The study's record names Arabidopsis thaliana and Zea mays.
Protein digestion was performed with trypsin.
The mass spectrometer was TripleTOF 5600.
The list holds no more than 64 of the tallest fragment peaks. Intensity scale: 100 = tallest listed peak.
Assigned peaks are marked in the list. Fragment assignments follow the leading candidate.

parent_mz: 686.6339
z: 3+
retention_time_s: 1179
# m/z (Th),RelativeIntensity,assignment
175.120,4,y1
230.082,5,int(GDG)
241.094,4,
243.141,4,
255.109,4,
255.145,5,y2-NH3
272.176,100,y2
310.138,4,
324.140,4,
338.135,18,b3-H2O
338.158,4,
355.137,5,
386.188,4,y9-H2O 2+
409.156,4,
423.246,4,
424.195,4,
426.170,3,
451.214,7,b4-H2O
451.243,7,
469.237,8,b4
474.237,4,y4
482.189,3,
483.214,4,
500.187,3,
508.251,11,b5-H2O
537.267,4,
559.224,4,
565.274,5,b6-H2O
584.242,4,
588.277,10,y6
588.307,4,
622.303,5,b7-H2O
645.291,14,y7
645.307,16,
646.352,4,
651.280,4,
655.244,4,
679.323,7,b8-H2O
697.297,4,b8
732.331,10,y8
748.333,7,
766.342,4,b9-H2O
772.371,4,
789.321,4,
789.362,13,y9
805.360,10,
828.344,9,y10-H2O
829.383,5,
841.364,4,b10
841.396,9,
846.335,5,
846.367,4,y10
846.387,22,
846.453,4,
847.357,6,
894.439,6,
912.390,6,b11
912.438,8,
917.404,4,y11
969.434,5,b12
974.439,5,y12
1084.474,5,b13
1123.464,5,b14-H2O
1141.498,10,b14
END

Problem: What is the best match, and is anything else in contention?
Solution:
1. EPELGGGGSGAGDGAGGSGGGSDPR | almost certain, 99%

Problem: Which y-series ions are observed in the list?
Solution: y1, y2, y4, y6, y7, y8, y9, y10, y11 and y12.

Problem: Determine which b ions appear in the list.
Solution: b4, b8, b10, b11, b12, b13 and b14.